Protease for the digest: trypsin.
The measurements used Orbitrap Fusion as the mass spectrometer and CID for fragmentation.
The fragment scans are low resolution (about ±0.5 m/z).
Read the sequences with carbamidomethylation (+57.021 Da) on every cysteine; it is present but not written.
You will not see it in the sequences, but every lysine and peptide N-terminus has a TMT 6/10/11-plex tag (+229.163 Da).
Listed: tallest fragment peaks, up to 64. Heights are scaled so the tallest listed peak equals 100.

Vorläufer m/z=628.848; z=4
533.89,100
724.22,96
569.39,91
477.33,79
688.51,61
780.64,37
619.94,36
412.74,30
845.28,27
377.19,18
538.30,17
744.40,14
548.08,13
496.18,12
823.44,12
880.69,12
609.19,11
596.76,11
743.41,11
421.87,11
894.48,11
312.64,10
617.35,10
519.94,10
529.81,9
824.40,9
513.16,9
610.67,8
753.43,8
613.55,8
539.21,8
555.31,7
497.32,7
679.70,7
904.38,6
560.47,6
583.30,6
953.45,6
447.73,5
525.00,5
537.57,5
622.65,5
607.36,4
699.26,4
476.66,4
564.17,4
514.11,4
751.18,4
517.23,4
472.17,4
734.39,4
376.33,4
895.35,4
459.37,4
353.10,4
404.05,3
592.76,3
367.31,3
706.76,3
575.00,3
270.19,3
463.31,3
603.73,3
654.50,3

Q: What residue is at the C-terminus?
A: Arginine (R)

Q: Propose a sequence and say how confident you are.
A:
1. HEQEAELALPATVAVDHAILR (99%)

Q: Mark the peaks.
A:
312.64 → b3++
377.19 → b4++
412.74 → b5++
421.87 → y12+++
447.73 → y8++
472.17 → y4
477.33 → b6++
496.18 → b2
533.89 → b7++
548.08 → y10++
569.39 → b8++
583.30 → y11++
609.19 → y5
688.51 → y13++
724.22 → y6 or y14++
753.43 → b4
780.64 → y15++
823.44 → y7
845.28 → b14++ or y16++
880.69 → y17++
894.48 → y8
895.35 → y8 isotope
953.45 → b6